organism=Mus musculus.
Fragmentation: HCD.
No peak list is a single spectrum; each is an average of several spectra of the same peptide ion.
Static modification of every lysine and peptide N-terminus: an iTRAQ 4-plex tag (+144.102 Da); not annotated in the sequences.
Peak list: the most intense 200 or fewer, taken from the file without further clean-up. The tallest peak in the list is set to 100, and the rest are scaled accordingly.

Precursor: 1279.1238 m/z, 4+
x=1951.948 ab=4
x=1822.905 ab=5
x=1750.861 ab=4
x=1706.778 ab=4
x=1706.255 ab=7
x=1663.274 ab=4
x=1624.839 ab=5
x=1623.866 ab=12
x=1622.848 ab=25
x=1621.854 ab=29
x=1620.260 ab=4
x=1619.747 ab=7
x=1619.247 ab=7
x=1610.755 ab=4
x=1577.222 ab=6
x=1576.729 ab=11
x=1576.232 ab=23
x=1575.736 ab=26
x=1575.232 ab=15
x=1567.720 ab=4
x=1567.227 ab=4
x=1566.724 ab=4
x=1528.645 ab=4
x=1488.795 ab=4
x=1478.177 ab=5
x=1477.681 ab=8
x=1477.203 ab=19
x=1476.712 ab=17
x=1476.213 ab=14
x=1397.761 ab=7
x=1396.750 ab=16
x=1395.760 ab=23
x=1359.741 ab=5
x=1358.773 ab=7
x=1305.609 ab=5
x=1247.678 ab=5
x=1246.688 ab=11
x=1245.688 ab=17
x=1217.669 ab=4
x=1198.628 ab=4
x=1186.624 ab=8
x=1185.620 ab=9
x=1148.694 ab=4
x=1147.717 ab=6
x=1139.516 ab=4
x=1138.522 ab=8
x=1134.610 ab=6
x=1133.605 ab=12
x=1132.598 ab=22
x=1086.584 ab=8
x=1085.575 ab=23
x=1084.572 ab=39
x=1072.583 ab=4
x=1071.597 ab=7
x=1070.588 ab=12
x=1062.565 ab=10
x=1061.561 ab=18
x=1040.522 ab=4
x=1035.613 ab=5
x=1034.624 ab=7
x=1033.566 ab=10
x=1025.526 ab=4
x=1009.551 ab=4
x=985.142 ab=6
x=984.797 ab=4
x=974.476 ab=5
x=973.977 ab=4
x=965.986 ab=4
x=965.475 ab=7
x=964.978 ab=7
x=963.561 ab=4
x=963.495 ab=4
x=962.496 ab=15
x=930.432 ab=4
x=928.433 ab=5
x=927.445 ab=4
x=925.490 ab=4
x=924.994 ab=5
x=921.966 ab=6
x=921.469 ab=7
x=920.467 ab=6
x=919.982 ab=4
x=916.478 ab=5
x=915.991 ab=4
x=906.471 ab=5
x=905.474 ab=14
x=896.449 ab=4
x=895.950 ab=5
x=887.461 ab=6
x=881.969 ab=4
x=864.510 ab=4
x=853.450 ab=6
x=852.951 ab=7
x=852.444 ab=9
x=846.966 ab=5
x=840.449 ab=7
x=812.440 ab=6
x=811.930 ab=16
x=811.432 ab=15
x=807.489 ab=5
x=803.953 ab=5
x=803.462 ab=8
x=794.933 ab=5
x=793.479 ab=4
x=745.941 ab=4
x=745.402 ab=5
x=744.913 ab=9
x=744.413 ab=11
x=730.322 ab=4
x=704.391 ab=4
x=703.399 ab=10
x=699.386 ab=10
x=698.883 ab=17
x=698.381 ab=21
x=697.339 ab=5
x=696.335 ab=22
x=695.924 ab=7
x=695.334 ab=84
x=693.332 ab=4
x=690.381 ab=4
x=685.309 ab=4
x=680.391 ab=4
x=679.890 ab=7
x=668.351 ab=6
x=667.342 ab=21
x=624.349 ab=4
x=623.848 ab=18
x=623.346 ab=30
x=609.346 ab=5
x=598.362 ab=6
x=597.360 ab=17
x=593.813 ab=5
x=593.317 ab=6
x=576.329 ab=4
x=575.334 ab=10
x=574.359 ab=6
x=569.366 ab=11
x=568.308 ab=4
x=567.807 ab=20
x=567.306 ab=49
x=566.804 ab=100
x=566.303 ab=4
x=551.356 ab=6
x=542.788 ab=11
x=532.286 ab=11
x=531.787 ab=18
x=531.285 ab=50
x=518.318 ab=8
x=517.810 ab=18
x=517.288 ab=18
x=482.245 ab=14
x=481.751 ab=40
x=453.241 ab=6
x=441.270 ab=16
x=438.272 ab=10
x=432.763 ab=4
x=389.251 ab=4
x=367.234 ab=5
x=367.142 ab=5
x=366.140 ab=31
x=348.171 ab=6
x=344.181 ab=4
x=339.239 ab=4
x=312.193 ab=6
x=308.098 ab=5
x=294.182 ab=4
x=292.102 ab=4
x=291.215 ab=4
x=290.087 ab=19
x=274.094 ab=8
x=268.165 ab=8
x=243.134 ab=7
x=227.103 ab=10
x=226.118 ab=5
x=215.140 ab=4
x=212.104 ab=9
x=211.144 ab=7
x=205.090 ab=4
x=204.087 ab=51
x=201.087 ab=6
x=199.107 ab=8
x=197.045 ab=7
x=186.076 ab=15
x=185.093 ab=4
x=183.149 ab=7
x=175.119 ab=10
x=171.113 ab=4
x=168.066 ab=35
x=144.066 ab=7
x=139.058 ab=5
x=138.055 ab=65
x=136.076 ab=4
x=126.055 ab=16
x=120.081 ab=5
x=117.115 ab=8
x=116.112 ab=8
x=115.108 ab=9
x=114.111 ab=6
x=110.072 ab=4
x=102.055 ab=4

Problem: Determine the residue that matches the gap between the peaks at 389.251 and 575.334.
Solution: A residue mass of 186.079, that of tryptophan (W), matches the observed gap of 186.083.

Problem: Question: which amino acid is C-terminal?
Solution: The residue is arginine (R).

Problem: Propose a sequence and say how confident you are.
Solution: RAS[+79.9663]GVPLGVAILETDSSSPTPNMSSNVEAAEAEPEPLTPFHQWTLR
Assignment confidence: 99%

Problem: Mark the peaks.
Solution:
* 175.119 = y1 +R
* 389.251 = y3 +TL
* 575.334 = y4 +W
* 703.399 = y5 +Q
* 840.449 = y6 +H
* 1084.572 = y8 +PF
* 542.788 = y8^2+
* 1185.620 = y9 +T
* 593.317 = y9^2+
* 1395.760 = y11 +PL
* 698.381 = y11^2+
* 1621.854 = y13 +PE
* 811.432 = y13^2+
* 1476.213 = y26^2+
* 695.334 = b5
* 348.171 = b5^2+
* 905.474 = b7 +PL
* 453.241 = b7^2+
* 962.496 = b8 +G
* 481.751 = b8^2+
* 1061.561 = b9 +V
* 531.285 = b9^2+
* 1132.598 = b10 +A
* 566.804 = b10^2+
* 1245.688 = b11 +I
* 623.346 = b11^2+
* 1358.773 = b12 +L
* 679.890 = b12^2+
* 744.413 = b13^2+ +E
* 794.933 = b14^2+ +T
* 852.444 = b15^2+ +D
* 1566.724 = y28-NH3^2+
* 441.270 = b3-H3PO4
* 597.360 = b5-H3PO4
* 807.489 = b7-H3PO4
* 887.461 = b7-H2O
* 864.510 = b8-H3PO4
* 432.763 = b8-H3PO4^2+
* 1034.624 = b10-H3PO4
* 517.810 = b10-H3PO4^2+
* 1147.717 = b11-H3PO4
* 574.359 = b11-H3PO4^2+
* 745.941 = b14-H3PO4^2+
* 803.462 = b15-H3PO4^2+
* 846.966 = b16-H3PO4^2+
* 973.977 = b18-H2O^2+
* 667.342 = a5
* 1033.566 = a9
* 171.113 = int. LG
* 183.149 = int. PL-CO
* 185.093 = int. SP
* 199.107 = int. PT
* 201.087 = int. EA
* 211.144 = int. PL
* 212.104 = int. PN
* 215.140 = int. LT
* 227.103 = int. EP
* 243.134 = int. LE
* 268.165 = int. PLG
* 294.182 = int. PLT-H2O
* 312.193 = int. PLT
* 344.181 = int. LET
* 367.234 = int. GVPL
* 438.272 = int. PLGVA
* 551.356 = int. PLGVAI
* 696.335 = int. PFHQW
* 102.055 = imm E
* 110.072 = imm H
* 120.081 = imm F
* 114.111 = reporter ion
* 115.108 = reporter ion
* 116.112 = reporter ion
* 117.115 = reporter ion
* 482.245 = b8^2+ M+1
* 518.318 = b10-H3PO4^2+ M+1
* 531.787 = b9^2+ M+1
* 532.286 = b9^2+ M+2
* 567.306 = b10^2+ M+1
* 567.807 = b10^2+ M+2
* 568.308 = b10^2+ M+3
* 576.329 = y4 M+1
* 593.813 = y9^2+ M+1
* 598.362 = b5-H3PO4 M+1
* 623.848 = b11^2+ M+1
* 624.349 = b11^2+ M+2
* 668.351 = a5 M+1
* 680.391 = b12^2+ M+1
* 697.339 = int. PFHQW M+1
* 698.883 = y11^2+ M+1
* 699.386 = y11^2+ M+2
* 704.391 = y5 M+1
* 744.913 = b13^2+ M+1
* 745.402 = b13^2+ M+2
* 803.953 = b15-H3PO4^2+ M+1
* 811.930 = y13^2+ M+1
* 812.440 = y13^2+ M+2
* 852.951 = b15^2+ M+1
* 853.450 = b15^2+ M+2
* 906.471 = b7 M+1
* 963.495 = b8 M+1
* 974.476 = b18-H2O^2+ M+1
* 1035.613 = b10-H3PO4 M+1
* 1062.565 = b9 M+1
* 1085.575 = y8 M+1
* 1086.584 = y8 M+2
* 1133.605 = b10 M+1
* 1134.610 = b10 M+2
* 1186.624 = y9 M+1
* 1246.688 = b11 M+1
* 1247.678 = b11 M+2
* 1396.750 = y11 M+1
* 1397.761 = y11 M+2
* 1476.712 = y26^2+ M+1
* 1477.203 = y26^2+ M+2
* 1477.681 = y26^2+ M+3
* 1567.227 = y28-NH3^2+ M+1
* 1567.720 = y28-NH3^2+ M+2
* 1622.848 = y13 M+1
* 1623.866 = y13 M+2

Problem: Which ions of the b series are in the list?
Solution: b5, b7, b8, b9, b10, b11, b12, b13, b14 and b15.

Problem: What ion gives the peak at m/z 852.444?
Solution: m/z 852.444: b15^2+, the first 15 residues (RASGVPLGVAILETD), charge 2+.